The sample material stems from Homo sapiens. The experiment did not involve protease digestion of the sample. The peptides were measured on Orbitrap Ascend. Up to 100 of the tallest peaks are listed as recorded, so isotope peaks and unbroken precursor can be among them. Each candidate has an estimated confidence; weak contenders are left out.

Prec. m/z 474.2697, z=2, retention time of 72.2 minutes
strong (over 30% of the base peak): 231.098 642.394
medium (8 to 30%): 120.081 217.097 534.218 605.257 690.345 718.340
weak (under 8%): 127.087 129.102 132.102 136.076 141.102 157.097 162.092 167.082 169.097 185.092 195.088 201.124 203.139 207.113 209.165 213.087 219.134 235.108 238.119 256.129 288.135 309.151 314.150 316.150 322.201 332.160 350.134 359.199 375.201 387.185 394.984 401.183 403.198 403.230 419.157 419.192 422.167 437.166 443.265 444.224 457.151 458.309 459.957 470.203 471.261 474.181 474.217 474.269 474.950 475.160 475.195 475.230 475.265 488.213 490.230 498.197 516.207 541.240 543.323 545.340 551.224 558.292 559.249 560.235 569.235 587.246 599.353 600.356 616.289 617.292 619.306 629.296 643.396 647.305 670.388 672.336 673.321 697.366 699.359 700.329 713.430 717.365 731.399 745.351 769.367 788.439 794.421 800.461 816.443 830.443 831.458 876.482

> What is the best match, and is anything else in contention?
1. FSAPSALRV	confident

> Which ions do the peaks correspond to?
458.309 [y4], 545.340 [y5], 642.394 [y6], 713.430 [y7], 800.461 [y8], 235.108 [b2], 403.198 [b4], 490.230 [b5], 217.097 [b2-H2O], 288.135 [b3-H2O], 207.113 [a2], 375.201 [a4], 474.269 [prec(2+)], 238.119 [SAP-H2O internal], 256.129 [SAP internal], 120.081 [imm. F], 643.396 [y6 M+1]

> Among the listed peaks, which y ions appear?
y4, y5, y6, y7 and y8.